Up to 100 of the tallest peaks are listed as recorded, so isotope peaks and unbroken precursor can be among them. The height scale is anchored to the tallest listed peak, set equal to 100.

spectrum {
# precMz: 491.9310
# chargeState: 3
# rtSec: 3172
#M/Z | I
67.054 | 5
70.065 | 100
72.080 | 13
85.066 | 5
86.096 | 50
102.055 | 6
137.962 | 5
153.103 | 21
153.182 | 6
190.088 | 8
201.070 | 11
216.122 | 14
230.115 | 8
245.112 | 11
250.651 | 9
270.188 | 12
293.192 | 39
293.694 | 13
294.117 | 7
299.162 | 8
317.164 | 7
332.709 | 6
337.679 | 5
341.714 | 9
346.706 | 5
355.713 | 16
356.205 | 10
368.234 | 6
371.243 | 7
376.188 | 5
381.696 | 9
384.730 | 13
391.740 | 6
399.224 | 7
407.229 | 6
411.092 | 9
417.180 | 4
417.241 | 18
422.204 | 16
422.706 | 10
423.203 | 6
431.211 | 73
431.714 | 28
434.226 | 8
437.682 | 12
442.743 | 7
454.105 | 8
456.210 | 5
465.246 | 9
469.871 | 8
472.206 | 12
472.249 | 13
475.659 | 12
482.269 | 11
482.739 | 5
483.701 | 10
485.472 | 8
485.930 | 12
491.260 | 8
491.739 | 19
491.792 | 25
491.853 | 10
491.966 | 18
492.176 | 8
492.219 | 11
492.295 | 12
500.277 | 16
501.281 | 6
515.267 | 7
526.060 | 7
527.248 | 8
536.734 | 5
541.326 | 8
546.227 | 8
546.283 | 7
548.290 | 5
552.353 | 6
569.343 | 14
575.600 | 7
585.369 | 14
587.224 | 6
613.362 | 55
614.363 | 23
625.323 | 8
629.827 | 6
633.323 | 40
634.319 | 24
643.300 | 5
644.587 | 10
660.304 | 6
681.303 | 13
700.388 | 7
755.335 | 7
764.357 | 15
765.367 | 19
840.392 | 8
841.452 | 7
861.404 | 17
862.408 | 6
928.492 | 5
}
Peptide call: IRETLPMSEIER [very strong]
Mods: none
Intensity explained: 45%
Bond coverage: 7 of 11
Taxon: Haloferax mediterranei
Stretches of unproven order: I1-R2, E3-T4, I10-R12
Fragment ions:
mz,ion
70.065,P immonium
86.096,L/I immonium
102.055,E immonium
270.188,b2
317.164,y5 2+
346.706,b6-H2O 2+
355.713,b6 2+
371.243,a3
417.241,y3
422.204,y7-H2O 2+
422.706,y7-H2O 2+ isotope
423.203,y7-H2O 2+ 2nd isotope
431.211,y7 2+
431.714,y7 2+ isotope
482.269,b4-H2O
485.930,prec-H2O 3+
500.277,b4
501.281,b4 isotope
546.283,y4
585.369,a5
613.362,b5
614.363,b5 isotope
633.323,y5
764.357,y6
841.452,b7
861.404,y7
862.408,y7 isotope
928.492,b8

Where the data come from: This one is from Haloferax mediterranei ATCC 33500. Experimental condition: strain: R-4 (ATCC 33500); material: membrane fraction (detergent micelles); genotype: wild type; treatment: anaerobic with 50 mM nitrate (denitrifying); time: 6 days anaerobic incubation; medium: 20% salt water with 0.5% yeast extract; extract: Triton X-100 solubilised membrane proteins; method: reversed-phase peptide LC, positive ESI QTOF, Auto MS/MS. Proteolysis: trypsin. Fragmented using CID.